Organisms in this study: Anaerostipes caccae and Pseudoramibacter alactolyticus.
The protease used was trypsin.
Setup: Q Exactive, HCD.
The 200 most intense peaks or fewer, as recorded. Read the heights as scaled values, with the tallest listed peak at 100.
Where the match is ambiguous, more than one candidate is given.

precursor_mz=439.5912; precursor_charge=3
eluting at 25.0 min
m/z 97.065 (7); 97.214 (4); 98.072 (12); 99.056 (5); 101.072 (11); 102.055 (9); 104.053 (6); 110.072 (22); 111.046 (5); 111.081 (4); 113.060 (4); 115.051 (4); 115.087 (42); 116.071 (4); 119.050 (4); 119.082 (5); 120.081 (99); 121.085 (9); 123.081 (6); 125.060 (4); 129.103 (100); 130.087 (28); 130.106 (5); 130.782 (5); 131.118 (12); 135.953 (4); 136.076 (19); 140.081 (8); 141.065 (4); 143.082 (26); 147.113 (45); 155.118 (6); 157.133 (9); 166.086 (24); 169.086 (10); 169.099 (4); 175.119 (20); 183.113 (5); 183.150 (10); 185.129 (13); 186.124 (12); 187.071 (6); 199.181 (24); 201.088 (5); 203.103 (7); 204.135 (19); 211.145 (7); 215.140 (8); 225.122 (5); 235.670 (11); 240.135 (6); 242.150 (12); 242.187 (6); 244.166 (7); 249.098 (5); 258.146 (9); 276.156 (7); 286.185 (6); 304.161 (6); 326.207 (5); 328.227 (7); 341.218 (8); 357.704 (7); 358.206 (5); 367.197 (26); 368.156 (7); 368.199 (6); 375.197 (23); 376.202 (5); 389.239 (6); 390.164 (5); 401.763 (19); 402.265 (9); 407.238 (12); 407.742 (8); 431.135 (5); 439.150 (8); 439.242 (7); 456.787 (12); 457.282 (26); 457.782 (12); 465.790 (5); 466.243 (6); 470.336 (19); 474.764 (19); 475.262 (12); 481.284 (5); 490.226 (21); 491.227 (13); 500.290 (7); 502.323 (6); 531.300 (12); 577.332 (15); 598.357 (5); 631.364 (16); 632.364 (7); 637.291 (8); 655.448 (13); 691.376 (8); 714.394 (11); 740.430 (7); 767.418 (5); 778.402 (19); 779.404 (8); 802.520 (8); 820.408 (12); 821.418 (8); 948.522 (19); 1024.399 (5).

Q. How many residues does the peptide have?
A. The peptide is 12 residues long.

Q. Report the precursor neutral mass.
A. Take the m/z, subtract 1.00728, multiply what remains by 3, and you get 1315.752 Da.

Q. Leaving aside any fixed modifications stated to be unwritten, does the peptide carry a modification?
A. No modification to report.

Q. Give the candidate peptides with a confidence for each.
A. {"AALIKENPLYGK": "99%"}

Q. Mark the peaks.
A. 102.055 [Imm-E] | 115.087 [a2] | 129.103 [y1-H2O] | 130.087 [y1-NH3] | 130.106 [y1-H2O isotope] | 136.076 [Imm-Y] | 143.082 [b2] | 147.113 [y1] | 186.124 [y2-H2O] | 204.135 [y2] | 367.197 [y3] | 368.199 [y3 isotope] | 466.243 [y8-NH3++] | 474.764 [y8++] | 475.262 [y8++ isotope] | 531.300 [y9++] | 577.332 [y5] | 691.376 [y6] | 740.430 [b7] | 820.408 [y7] | 821.418 [y7 isotope] | 948.522 [y8]

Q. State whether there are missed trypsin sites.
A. 1, on the C-terminal side of K5.

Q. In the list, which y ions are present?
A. y1, y2, y3, y5, y6, y7, y8 and y9.

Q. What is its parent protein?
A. FAD dependent oxidoreductase (ANACAC_02731, B0MGL3, Anaerostipes caccae), residues 384 to 395.